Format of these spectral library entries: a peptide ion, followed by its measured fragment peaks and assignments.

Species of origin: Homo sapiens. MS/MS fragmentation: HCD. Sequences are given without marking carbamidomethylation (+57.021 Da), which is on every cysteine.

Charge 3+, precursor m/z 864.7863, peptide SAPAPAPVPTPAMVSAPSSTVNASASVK
104.054 177 immonium M
141.102 92 int AP-CO
147.113 72 y1
157.098 33 int PS-CO
169.098 225 int AP
169.134 35
185.092 85 int PS
254.116 54
256.130 180 b3
299.172 59 a4
300.138 163 int PAM
309.157 52 b4-H2O
327.168 223 b4
337.188 101 int APAP
365.220 117 int PAPV
399.208 54 int PAMV
450.253 34
491.282 63 y5
495.254 84 b6
529.287 108
533.311 153 int PAPAPV
556.298 105
565.301 63 y12-H2O²⁺
574.303 562 y12²⁺
594.809 56
597.305 84 int PTPAMV
609.823 115 y13²⁺
666.328 85
673.369 58 b8-H2O
676.363 208 y7
678.855 57
691.380 222 b8
694.361 31 y15-NH3²⁺
731.408 31
775.427 80 y8
797.390 47
820.884 76
833.892 55
842.394 85
842.905 105
855.912 31
856.899 31
862.449 59
866.462 307
876.483 114 y9
889.487 120 b10
933.479 32
961.508 33
963.508 144 y10
1030.532 86
1050.550 146 y11
1051.536 68
1057.566 246 b12
1060.518 34
1129.581 78 y12-H2O
1147.598 999 y12
1188.606 162 b13
1190.603 35
1218.624 95 y13
1287.667 69 b14
1305.674 140 y14
1306.660 104
1445.725 31 b16
1446.729 59
Confidence: 0.99

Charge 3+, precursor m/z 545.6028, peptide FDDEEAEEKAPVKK
102.056 33 immonium E
103.055 58
110.072 13
120.081 999 immonium F
129.103 297 y1-H2O
130.087 75 y1-NH3
136.076 40
147.113 119 y1
191.119 20
197.129 10 int PV
201.087 14 int EA
203.066 12 int DD-CO
217.080 19 int DE-CO
217.084 17
217.099 82
231.062 36 int DD
235.108 179 a2
245.077 67 int DE
257.197 16 y2-H2O
259.094 18 int EE
263.103 92 b2
275.208 59 y2
286.141 15
311.129 11
313.108 12
317.219 20
325.224 18 int PVK
360.104 20 int DDE
374.119 15 int DEE
378.129 17 b3
471.329 88 y4
489.147 17 int DDEE
500.298 13 y9²⁺
522.540 10
524.347 13
542.365 44 y5
560.183 11
620.334 14 y11-H2O²⁺
629.337 20 y11²⁺
670.459 39 y6
686.853 123 y12²⁺
703.237 14
718.349 15
733.138 11
735.364 15 y13-H2O²⁺
735.859 21 y13-NH3²⁺
744.365 140 y13²⁺
745.358 21
799.499 43 y7
805.191 13
828.362 12
902.366 14
928.542 33 y8
999.390 17
999.571 61 y9
1017.411 19
1128.615 18 y10
1417.552 13
1597.436 11
1648.401 12
Confidence: 0.99

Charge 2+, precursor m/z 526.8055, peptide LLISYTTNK
101.072 16
102.056 14
110.072 18
112.076 16
120.081 85
129.103 135 y1-H2O
130.087 43 y1-NH3
133.043 13
136.076 81 immonium Y
143.118 44
147.113 76 y1
148.061 15
170.093 17
171.113 18
173.129 44 int IS-CO
178.054 14
183.113 27 int IS-H2O
185.093 30 int TT-H2O
187.145 32
197.129 13
199.181 999 a2
200.140 30
201.124 63 int IS
203.103 14 int TT
215.140 17
216.099 15 int TN
218.097 13
223.109 25 int SY-CO
226.120 39
227.176 542 b2
228.135 26
244.130 35 y2-NH3
244.166 14
251.103 32 int SY
261.156 122 y2
265.119 18 int YT
327.167 19
334.141 24 int SYT-H2O
344.195 14 y3-H2O
345.178 24 y3-NH3
346.177 29
352.152 23 int SYT
362.204 135 y3
412.228 15
417.177 22
435.188 27
445.243 16 y4-H2O
446.226 18 y4-NH3
447.226 18
463.253 133 y4
465.235 16 int ISYT
499.343 24
530.264 17
548.273 16
608.305 15 y5-H2O
626.316 124 y5
695.338 34 y6-H2O
696.328 17 y6-NH3
713.349 400 y6
808.423 41 y7-H2O
809.416 29
823.449 26
826.433 448 y7
939.517 62 y8
Confidence: 0.99